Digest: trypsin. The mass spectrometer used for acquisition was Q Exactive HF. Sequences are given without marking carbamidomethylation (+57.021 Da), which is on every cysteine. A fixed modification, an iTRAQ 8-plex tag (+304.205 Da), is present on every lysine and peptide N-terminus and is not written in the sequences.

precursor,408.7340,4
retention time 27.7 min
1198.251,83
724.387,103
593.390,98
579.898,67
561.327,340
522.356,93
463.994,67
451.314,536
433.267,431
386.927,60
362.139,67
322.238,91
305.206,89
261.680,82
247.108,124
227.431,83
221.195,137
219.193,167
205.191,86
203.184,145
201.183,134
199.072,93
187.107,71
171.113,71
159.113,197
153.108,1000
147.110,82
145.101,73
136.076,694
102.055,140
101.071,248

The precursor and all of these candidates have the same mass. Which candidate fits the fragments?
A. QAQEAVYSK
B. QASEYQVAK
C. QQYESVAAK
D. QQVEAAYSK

The answer is C. Matched b and y ions: 2 for A, 4 for B, 7 for C and 3 for D.

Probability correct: 99%
Assignments: y1 +K (451.314), y2 +A (522.356), y2^2 (261.680), y3 +A (593.390), b1 +Q (433.267), b2 +Q (561.327), b3 +Y (724.387), internal SV-CO (159.113), internal VA (171.113), internal SV (187.107), Imm-Q (101.071), Imm-E (102.055), Imm-Y (136.076)